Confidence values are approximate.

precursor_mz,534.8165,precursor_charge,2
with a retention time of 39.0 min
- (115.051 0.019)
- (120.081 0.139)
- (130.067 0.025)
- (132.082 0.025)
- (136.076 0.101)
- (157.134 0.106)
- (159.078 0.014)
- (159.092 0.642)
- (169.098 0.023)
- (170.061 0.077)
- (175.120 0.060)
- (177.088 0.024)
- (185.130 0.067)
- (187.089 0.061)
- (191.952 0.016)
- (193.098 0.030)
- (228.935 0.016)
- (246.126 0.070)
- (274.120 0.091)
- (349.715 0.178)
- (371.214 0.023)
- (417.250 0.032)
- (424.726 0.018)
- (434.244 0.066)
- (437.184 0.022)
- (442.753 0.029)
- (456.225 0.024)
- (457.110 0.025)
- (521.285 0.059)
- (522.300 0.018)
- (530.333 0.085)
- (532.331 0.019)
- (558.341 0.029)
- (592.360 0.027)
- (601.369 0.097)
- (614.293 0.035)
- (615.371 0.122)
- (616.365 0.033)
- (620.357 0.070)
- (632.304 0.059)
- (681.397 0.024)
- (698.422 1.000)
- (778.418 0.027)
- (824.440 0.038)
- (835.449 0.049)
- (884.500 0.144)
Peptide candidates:
- ALWPALLER (confidence 99%)
Chemical formula: C51H81N13O12
Error: +5.3 ppm
Explained intensity: 67%
Bonds covered: 6 of 8
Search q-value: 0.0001
Fragment annotation:
m/z 157.134: a2+
m/z 159.092: imm. W
m/z 169.098: internal-PA
m/z 175.120: y1+
m/z 185.130: b2+
m/z 349.715: y6++
m/z 371.214: b3+
m/z 417.250: y3+
m/z 434.244: y7-NH3++
m/z 442.753: y7++
m/z 521.285: b5-H2O+
m/z 530.333: y4+
m/z 601.369: y5+
m/z 681.397: y6-NH3+
m/z 698.422: y6+
m/z 884.500: y7+

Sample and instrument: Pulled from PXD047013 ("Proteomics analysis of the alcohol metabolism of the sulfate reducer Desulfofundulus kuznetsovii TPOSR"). Species of origin: Desulfofundulus sp. TPOSR. The proteins were cleaved with trypsin. These are HCD spectra acquired on Orbitrap Exploris 480.